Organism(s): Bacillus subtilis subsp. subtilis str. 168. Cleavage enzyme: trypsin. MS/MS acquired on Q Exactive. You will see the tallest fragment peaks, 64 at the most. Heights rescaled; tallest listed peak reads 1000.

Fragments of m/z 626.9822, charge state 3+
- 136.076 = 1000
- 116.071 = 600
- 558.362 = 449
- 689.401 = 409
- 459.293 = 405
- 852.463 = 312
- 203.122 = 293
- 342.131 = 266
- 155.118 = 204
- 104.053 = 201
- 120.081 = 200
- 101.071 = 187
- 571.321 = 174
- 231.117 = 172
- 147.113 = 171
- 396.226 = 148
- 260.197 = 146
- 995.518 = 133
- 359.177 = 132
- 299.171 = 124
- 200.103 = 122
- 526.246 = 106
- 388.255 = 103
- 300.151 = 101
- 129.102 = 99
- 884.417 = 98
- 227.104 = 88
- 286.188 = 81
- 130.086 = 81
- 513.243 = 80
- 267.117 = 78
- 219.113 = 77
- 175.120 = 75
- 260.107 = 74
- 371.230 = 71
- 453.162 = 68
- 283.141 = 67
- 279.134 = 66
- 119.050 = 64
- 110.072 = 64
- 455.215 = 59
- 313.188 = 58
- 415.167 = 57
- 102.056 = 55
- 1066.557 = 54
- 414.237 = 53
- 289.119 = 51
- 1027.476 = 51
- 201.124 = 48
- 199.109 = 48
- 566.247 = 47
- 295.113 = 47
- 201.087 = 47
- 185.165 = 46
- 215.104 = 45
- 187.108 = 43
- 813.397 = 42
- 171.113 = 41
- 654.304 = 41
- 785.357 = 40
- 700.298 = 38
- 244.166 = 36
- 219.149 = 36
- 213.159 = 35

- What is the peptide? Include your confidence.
  1. VMQPEDLAE[+14.0157]YMVAQLK, highly likely

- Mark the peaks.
  101.071 Imm-Q
102.056 Imm-E
104.053 Imm-M
129.102 y1-18
130.086 y1-17
136.076 Imm-Y
147.113 y1
171.113 internal-VA
187.108 internal-AE[+14.0157]-28
199.109 internal-PE-28
200.103 internal-AQ
203.122 a2
215.104 internal-AE[+14.0157]
227.104 internal-PE
231.117 b2
260.107 internal-MQ
260.197 y2
267.117 internal-YM-28
295.113 internal-YM
299.171 internal-VAQ
313.188 internal-AQL
342.131 internal-PED
359.177 b3
371.230 y3-17
388.255 y3
455.215 internal-PEDL
459.293 y4
558.362 y5
689.401 y6
700.298 b6
852.463 y7
884.417 b8
995.518 y8
1027.476 b9
1066.557 y9

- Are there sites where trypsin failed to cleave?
  Missed cleavages: none.

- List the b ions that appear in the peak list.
  b2, b3, b6, b8 and b9.

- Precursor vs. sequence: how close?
  With a calculated m/z of 626.9828, the error comes to -1.0 ppm.

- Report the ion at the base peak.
  The ion Imm-Y gives the peak at m/z 136.076; it corresponds to the immonium ion of tyrosine.